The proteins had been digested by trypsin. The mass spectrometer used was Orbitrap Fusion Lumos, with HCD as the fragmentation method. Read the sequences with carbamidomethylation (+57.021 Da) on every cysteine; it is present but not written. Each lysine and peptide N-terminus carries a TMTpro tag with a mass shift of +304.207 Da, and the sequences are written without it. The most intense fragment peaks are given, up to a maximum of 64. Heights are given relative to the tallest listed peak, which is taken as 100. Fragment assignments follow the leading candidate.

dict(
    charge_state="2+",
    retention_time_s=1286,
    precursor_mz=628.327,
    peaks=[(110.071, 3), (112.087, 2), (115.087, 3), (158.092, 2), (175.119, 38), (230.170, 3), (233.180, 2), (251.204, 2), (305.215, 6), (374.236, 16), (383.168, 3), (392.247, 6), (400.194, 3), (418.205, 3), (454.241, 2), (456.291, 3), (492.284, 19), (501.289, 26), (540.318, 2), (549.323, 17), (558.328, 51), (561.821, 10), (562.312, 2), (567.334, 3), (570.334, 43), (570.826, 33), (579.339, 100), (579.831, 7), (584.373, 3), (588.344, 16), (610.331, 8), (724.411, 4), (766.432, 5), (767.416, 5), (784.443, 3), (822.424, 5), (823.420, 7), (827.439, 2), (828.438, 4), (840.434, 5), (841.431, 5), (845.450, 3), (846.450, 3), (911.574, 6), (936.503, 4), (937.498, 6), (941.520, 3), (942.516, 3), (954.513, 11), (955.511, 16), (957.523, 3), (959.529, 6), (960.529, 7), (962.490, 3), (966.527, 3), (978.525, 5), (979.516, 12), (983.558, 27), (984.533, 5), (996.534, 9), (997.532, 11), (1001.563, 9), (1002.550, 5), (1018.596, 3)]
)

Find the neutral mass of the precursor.
First m/z − 1.00728, then × 2: 1254.639 Da.

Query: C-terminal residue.
R, that is, arginine.

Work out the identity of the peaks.
y1 = 175.119, y3 = 418.205, y6 = 784.443, b5 = 966.527, y1-NH3 = 158.092, y3-H2O = 400.194, y6-H2O = 766.432, y6-NH3 = 767.416, b3-H3PO4 = 584.373, b6-H3PO4 = 983.558, b6-H3PO4^2+ = 492.284, precursor-H3PO4^2+ = 579.339, internal-PIRQD = 610.331, immonium R-NH3 = 112.087, intact tag = 305.215

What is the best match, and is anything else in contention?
{"S[Phospho]PIRQDR": 0.99}

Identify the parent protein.
Serine/arginine repetitive matrix protein 2 (SRRM2, Q9UQ35), residues 1112 to 1118.

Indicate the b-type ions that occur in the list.
b5.

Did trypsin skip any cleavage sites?
Number missed: 1, directly after R4.